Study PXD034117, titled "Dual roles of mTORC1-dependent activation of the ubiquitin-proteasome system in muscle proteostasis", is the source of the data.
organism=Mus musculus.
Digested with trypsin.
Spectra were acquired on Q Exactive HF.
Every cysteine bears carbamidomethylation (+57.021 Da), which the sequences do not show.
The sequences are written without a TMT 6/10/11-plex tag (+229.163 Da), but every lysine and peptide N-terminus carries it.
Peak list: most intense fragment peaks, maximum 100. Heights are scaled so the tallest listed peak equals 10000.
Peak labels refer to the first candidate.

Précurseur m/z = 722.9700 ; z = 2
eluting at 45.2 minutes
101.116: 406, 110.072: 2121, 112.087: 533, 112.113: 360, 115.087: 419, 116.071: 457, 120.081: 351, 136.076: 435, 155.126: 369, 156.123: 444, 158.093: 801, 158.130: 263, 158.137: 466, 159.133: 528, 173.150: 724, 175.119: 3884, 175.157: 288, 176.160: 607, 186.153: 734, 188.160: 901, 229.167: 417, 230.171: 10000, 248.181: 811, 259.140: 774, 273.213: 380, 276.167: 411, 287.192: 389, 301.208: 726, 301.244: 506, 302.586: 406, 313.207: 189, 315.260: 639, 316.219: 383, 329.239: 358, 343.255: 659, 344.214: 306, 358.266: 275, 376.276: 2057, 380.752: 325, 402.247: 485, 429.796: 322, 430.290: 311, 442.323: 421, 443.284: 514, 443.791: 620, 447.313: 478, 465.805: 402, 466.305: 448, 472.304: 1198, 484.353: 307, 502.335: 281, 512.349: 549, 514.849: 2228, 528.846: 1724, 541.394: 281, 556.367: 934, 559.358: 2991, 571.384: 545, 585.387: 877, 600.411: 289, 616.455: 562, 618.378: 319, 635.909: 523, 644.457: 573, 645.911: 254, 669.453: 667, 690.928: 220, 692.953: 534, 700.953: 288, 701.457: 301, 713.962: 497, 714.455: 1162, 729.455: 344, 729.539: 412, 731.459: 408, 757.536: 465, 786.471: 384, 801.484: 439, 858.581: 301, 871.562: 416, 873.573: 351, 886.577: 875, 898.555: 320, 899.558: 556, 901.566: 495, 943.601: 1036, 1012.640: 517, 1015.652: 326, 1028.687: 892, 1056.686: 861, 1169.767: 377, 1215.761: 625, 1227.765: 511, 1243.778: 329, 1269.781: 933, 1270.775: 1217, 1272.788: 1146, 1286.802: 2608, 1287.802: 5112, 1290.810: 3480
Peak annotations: 112.087: imm(R-NH3), 158.093: y1-NH3, 175.119: y1, 230.171: whole tag, 259.140: y2-NH3, 276.167: y2, 287.192: b1, 443.791: b4++, 472.304: b5++, 502.335: y4, 528.846: b6++, 559.358: y5, 585.387: b7++, 616.455: a2, 635.909: b8++, 644.457: b2, 713.962: p-H2O++, 714.455: p-NH3++, 729.539: a3, 757.536: b3, 801.484: y7, 858.581: a4, 886.577: b4, 943.601: b5, 1028.687: a6, 1056.686: b6, 1169.767: b7
ID: GKLEGLLTR - secure
Mods: only the fixed ones | Monoisotopic mass: 1443.9179 Da | Mass error: +5.2 ppm | Matched intensity: 40% | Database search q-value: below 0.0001 | Measured neutral mass: 1443.925 Da | Residues whose order the peaks leave open: none